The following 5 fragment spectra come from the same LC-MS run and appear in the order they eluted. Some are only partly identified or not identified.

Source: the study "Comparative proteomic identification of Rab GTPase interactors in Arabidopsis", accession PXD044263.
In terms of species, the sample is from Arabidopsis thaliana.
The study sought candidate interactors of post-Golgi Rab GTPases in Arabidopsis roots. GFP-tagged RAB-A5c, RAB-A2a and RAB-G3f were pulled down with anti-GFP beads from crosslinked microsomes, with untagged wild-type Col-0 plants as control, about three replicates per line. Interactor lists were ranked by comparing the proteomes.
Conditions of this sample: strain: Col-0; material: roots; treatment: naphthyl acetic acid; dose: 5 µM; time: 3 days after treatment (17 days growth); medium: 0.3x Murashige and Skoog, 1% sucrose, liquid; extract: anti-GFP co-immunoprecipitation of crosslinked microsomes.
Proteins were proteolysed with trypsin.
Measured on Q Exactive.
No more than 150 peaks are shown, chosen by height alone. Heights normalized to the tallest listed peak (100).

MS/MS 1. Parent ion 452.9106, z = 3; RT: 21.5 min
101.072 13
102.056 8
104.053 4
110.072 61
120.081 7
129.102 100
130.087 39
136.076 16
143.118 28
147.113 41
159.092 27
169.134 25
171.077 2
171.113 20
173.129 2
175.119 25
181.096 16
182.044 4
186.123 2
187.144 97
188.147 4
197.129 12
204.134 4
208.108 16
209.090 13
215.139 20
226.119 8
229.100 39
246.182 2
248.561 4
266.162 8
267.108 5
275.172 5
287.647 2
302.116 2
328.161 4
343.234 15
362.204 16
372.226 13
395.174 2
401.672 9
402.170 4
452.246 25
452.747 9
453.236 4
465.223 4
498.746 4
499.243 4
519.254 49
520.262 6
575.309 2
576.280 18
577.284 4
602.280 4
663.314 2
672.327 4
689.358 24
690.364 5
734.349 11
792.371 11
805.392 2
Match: no confident match

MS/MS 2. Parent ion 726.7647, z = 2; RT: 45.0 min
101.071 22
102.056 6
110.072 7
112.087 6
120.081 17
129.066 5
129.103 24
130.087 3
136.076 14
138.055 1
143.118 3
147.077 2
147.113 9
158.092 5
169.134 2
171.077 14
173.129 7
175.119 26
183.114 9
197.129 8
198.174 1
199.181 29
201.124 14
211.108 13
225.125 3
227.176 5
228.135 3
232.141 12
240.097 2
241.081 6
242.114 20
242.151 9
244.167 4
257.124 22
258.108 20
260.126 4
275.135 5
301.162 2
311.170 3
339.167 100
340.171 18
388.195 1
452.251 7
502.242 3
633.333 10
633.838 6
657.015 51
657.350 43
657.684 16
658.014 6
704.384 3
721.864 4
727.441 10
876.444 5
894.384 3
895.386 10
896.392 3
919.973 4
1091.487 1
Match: TVDNDDDDDGEDK
Probability correct: 0.50
Peak identities:
- immonium E, 102.056
- y1-18, 129.103
- y1-17, 130.087
- y1, 147.113
- a2, 173.129
- b2-18, 183.114
- b2, 201.124

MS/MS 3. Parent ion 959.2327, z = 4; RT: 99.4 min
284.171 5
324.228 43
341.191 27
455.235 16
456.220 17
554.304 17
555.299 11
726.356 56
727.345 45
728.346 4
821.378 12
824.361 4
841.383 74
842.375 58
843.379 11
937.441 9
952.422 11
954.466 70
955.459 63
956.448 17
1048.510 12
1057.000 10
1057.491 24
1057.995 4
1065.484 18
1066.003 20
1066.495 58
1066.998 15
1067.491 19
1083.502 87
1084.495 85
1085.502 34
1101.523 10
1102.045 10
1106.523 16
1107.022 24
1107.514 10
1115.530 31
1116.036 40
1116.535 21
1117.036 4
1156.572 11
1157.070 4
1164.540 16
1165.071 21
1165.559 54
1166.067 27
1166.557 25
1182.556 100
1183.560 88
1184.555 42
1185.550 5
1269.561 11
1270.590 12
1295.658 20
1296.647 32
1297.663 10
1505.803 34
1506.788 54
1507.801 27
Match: unassigned

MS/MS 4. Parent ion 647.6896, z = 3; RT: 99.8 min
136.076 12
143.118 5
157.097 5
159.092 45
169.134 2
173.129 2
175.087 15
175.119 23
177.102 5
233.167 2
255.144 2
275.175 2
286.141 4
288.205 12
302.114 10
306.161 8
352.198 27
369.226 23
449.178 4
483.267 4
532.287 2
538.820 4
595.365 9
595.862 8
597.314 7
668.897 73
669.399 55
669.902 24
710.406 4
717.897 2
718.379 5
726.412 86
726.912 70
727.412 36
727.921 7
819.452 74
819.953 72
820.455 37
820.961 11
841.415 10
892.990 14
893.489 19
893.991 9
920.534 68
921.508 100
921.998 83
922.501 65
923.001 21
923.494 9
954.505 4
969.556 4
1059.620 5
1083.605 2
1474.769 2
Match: no confident match

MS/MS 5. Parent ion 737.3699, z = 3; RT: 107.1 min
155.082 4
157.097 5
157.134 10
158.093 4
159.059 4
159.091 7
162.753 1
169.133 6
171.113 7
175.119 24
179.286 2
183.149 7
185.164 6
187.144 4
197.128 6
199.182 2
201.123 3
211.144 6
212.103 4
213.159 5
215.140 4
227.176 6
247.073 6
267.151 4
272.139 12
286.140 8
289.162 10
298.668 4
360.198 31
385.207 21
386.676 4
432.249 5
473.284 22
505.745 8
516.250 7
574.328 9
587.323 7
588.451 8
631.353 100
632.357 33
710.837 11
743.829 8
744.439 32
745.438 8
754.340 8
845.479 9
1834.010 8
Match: none found